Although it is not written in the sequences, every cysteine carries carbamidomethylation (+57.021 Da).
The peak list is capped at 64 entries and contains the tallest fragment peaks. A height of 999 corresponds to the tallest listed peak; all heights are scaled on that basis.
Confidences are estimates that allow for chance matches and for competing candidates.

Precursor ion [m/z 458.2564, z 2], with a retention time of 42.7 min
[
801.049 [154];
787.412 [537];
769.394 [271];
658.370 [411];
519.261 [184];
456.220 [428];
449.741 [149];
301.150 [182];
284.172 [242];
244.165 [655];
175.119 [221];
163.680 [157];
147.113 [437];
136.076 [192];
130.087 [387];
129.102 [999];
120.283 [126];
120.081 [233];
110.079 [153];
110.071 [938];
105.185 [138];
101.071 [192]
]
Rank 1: KEFNLHK 0.99
PTMs: none
Theoretical neutral mass: 914.4974 Da
Precursor error: +0.9 ppm
Intensity explained: 65%
Bonds covered: 5 of 6
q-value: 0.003
Protein: Isocitrate dehydrogenase [NADP], mitochondrial (IDP1, P21954)
Taxon: Saccharomyces cerevisiae
Observed mass: 914.498 Da
Order not fixed by the main ion series: F3-N4
Assignments: 129.102 is y1-18, 110.071 is Imm-H, 787.412 is y6, 147.113 is y1, 658.370 is y5, 130.087 is y1-17, 769.394 is b6, 284.172 is y2, 120.081 is Imm-F, 519.261 is b4, 449.741 is prec-17^2

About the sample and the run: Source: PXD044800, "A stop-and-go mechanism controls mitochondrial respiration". Source organism: Saccharomyces cerevisiae. The proteins were cleaved with trypsin. Mass spectrometer used: Orbitrap Exploris 480.